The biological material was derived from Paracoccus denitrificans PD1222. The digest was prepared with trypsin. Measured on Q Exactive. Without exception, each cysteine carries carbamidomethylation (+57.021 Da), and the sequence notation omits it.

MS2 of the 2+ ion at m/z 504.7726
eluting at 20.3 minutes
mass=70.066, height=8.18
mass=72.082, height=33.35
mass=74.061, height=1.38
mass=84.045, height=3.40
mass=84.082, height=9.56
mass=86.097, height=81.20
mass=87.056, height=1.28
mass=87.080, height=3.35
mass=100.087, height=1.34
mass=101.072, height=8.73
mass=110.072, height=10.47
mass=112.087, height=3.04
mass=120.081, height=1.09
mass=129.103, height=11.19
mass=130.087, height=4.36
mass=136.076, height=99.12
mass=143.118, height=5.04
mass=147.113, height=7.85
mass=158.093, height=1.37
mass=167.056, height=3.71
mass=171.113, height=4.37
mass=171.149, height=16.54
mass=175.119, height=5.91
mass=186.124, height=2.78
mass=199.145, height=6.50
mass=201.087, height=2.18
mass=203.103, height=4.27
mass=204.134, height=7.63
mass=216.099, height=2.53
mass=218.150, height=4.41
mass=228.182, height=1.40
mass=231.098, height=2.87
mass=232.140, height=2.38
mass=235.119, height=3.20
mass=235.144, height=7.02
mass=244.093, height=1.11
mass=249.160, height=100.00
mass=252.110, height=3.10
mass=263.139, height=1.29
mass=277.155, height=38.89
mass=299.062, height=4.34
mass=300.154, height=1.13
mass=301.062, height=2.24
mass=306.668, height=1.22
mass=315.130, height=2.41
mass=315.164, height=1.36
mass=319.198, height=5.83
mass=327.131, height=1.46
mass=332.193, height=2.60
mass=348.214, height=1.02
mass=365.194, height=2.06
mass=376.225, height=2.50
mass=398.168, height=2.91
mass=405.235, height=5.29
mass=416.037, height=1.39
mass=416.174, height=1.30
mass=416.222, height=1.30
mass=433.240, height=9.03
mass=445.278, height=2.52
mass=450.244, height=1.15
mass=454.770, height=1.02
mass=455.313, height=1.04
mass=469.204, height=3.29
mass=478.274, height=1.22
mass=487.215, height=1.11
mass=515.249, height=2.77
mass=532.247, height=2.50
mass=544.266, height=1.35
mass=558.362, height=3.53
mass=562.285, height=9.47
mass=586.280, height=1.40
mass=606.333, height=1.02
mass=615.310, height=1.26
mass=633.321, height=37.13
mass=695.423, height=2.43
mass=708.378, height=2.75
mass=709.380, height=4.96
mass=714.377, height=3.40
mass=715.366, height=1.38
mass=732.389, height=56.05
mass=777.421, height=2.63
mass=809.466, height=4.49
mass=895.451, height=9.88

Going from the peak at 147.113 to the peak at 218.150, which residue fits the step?
Measured gap 71.037 versus residue mass 71.037: a match to alanine (A).

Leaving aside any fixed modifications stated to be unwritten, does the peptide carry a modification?
Negative.

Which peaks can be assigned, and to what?
147.113 y1 +K
218.150 y2 +A
319.198 y3 +T
433.240 y4 +N
562.285 y5 +E
633.321 y6 +A
732.389 y7 +V
895.451 y8 +Y
277.155 b2 +LY
376.225 b3 +V
129.103 y1-H2O
130.087 y1-NH3
615.310 y6-H2O
714.377 y7-H2O
715.366 y7-NH3
249.160 a2
143.118 internal-VA-CO
171.113 internal-VA
201.087 internal-AE
216.099 internal-NT
235.144 internal-YV-CO
244.093 internal-EN
263.139 internal-YV
300.154 internal-VAE
315.130 internal-AEN
72.082 Imm-V
74.061 Imm-T
84.045 Imm-E-H2O
84.082 Imm-K-NH3
86.097 Imm-L/I
87.056 Imm-N
136.076 Imm-Y

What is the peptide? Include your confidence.
LYVAENTAK, probability 0.99